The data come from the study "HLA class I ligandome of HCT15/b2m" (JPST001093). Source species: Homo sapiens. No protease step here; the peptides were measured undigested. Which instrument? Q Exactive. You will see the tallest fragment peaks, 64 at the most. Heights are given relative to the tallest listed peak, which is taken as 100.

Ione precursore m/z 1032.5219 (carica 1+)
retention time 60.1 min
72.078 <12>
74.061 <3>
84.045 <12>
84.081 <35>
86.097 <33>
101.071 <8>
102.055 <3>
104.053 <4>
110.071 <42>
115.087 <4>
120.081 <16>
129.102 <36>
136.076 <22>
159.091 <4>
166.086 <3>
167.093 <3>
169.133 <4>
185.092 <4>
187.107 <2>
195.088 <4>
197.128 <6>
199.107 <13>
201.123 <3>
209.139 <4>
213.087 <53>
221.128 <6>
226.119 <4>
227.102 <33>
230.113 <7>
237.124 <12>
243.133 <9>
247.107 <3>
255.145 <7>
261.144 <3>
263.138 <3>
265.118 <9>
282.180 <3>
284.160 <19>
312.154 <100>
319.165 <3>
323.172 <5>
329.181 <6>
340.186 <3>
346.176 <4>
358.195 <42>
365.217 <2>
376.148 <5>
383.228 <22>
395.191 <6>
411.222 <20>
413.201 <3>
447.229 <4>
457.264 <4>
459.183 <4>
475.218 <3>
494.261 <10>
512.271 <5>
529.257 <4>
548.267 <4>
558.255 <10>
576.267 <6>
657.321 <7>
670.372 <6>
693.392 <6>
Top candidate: TYPDVVPEI
Certainty: 99%
Molecular formula: C48H73N9O16 | Calculated monoisotopic mass: 1031.5175 Da | Precursor mass error: -2.8 ppm | Share of listed intensity explained: 42% | Backbone bonds with an ion: 4 of 8 | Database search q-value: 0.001 | Protein match: eIF-2-alpha kinase GCN2 (EIF2AK4, Q9P2K8) | Location: 82-90 | Protein's organism: Homo sapiens | Order not shown by the fragments: T1-Y2, P3-V5, E8-I9
Assignments:
y2: 261.144
y3: 358.195
y4: 457.264
b2: 265.118
b5: 576.267
y2-18: 243.133
y3-18: 340.186
b4-18: 459.183
b5-18: 558.255
b6-18: 657.321
a1: 74.061
a2: 237.124
a5: 548.267
int. PDV: 312.154
int. YPD: 376.148
int. PDVV: 411.222
int. YPDV: 475.218
imm(E-18): 84.045
imm(L/I): 86.097
imm(E): 102.055
imm(Y): 136.076